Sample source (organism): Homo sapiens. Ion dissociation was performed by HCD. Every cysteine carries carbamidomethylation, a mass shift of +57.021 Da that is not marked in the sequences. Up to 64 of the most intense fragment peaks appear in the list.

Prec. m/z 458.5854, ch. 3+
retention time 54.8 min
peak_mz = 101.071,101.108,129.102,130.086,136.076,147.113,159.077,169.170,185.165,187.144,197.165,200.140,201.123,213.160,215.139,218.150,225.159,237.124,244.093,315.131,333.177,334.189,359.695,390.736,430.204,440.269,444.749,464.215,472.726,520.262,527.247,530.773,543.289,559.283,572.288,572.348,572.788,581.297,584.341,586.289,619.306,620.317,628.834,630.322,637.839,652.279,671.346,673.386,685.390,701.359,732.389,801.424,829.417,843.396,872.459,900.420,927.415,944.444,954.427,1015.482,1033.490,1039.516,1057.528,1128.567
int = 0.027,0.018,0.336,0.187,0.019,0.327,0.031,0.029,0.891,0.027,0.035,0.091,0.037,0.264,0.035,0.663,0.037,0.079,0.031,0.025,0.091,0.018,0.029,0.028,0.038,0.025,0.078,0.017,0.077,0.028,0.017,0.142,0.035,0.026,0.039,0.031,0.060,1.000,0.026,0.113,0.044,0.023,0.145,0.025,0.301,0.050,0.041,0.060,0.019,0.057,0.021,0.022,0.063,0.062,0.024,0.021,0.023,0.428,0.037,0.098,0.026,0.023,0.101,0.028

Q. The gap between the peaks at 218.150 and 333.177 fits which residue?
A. Gap 115.027: aspartate (D), residue mass 115.027.

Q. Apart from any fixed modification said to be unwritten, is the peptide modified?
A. No modifications to list.

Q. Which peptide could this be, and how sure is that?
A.
1. VLTGDRISAQDAK (prob. 0.99)

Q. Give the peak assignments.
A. 581.297 [y11^2+]; 185.165 [a2]; 218.150 [y2]; 129.102 [y1-H2O]; 147.113 [y1]; 637.839 [y12^2+]; 213.160 [b2]; 130.086 [y1-NH3]; 628.834 [y12-H2O^2+]; 530.773 [y10^2+]; 200.140 [y2-H2O]; 333.177 [y3]; 444.749 [y8^2+]; 572.788 [y11-NH3^2+]; 619.306 [y6]; 572.288 [y11-H2O^2+]; 430.204 [int TGDR]; 201.123 [y2-NH3]; 215.139 [int LT]; 159.077 [int TG]; 244.093 [int QD]; 187.144 [int LT-CO]; 101.071 [immonium Q]; 315.131 [int AQD]; 732.389 [y7]; 101.108 [immonium K]

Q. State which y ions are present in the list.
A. y1, y2, y3, y6, y7, y8, y10, y11 and y12.

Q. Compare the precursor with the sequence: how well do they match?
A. +2.4 ppm, based on a calculated m/z of 458.5843.

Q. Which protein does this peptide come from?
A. Enoyl-CoA hydratase, mitochondrial (ECHS1, P30084), residues 192 to 204.

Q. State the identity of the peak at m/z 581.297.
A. That peak, m/z 581.297, is y11^2+: the last 11 residues (TGDRISAQDAK), charge 2+.